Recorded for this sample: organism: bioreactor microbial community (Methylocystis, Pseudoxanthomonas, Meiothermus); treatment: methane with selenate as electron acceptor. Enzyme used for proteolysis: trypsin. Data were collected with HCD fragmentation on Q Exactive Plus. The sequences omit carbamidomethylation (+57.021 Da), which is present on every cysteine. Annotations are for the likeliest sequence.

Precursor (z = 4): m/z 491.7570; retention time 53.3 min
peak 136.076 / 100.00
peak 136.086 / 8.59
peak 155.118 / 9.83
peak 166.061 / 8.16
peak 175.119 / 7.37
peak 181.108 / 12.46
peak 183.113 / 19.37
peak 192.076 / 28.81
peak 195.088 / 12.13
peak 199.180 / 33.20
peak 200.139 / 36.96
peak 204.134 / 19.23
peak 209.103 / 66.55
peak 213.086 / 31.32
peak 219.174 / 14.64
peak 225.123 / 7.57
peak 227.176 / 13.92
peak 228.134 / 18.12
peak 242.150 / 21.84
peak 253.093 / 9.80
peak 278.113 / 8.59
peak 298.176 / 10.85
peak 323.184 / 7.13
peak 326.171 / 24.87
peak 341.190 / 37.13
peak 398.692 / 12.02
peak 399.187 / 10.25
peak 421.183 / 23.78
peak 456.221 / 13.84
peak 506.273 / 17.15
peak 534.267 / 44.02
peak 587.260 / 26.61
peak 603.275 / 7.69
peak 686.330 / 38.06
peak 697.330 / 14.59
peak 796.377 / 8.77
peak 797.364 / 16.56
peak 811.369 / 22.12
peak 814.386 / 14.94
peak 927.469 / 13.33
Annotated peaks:
136.076: Y immonium
181.108: a2
195.088: internal HG
199.180: internal IL-CO
200.139: internal NI-CO
204.134: y2
209.103: b2
213.086: internal PD
227.176: internal IL
228.134: internal NI
242.150: internal LQ
253.093: internal DH
278.113: internal YN
323.184: y3-H2O
326.171: internal PDL
341.190: y3
398.692: y7-H2O²⁺
399.187: y7-NH3²⁺
421.183: b4
456.221: y4
506.273: a5
534.267: b5
587.260: y5
603.275: internal PDLYN
686.330: y6
697.330: b6
796.377: y7-H2O
797.364: y7-NH3
811.369: b7
814.386: y7
927.469: y8
Top hit: AHPDLYNILLQVMDHGK (prob. 99%)
Mass error: +0.2 ppm
Bond coverage: 12 of 16
Observed mass: 1962.999 Da